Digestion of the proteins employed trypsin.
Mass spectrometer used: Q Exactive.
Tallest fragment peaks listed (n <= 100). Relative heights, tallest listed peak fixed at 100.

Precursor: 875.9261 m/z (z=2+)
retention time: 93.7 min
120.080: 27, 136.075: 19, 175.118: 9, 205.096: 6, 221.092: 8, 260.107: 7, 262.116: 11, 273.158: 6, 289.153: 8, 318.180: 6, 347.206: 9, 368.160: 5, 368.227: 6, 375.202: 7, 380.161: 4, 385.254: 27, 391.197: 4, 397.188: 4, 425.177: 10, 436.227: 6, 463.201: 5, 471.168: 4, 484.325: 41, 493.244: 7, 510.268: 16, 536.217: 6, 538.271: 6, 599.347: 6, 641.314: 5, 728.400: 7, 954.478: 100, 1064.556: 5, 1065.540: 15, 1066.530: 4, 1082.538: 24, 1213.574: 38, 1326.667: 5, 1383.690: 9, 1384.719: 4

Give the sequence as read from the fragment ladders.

The 2+ precursor ion, m/z 875.9261, has neutral mass 1749.838 Da.

y ladder, read from the C-terminal end, beginning with water plus a proton (19.018):
y1 175.118: +156.100 = R
y3 385.254: +210.136 = maybe L/I + P; order not shown
y4 484.325: +99.071 = V
y5 599.347: +115.022 = D
y6 728.400: +129.053 = E
y8 954.478: +226.078 = maybe E + P; order not shown
y9 1082.538: +128.060 = Q
y10 1213.574: +131.036 = M
y11 1326.667: +113.093 = L/I
y12 1383.690: +57.023 = G
Delta mass, final y ion to intact peptide (MH+): 367.15 = unidentified residues

b series, read from the N-terminus, beginning at a proton (1.007):
b2 221.092: +220.085 = maybe G + Y; order not shown
b3 368.160: +147.068 = F
b4 425.177: +57.017 = G
b5 538.271: +113.094 = L/I

These steps get as far as (220.085 Da)FGLMQ(226.078 Da)EDV(210.136 Da)R, leaving the gaps open. Any L could be I.

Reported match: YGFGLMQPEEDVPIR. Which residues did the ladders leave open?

220.085 = YG (calculated 220.085)
226.078 = PE (calculated 226.095)
210.136 = PI (calculated 210.137)
The peptide's calculated mass is 1749.840 Da.

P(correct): 99%
What each peak is: 120.080 (imm F); 136.075 (imm Y); 175.118 (y1); 205.096 (internal GF); 221.092 (b2); 260.107 (internal MQ); 262.116 (internal GFG); 318.180 (internal FGL); 368.160 (b3); 368.227 (y3-NH3); 375.202 (internal GFGL); 385.254 (y3); 397.188 (a4); 425.177 (b4); 471.168 (internal PEED); 484.325 (y4); 510.268 (a5); 538.271 (b5); 599.347 (y5); 728.400 (y6); 954.478 (y8); 1064.556 (y9-H2O); 1065.540 (y9-NH3); 1082.538 (y9); 1213.574 (y10); 1326.667 (y11); 1383.690 (y12)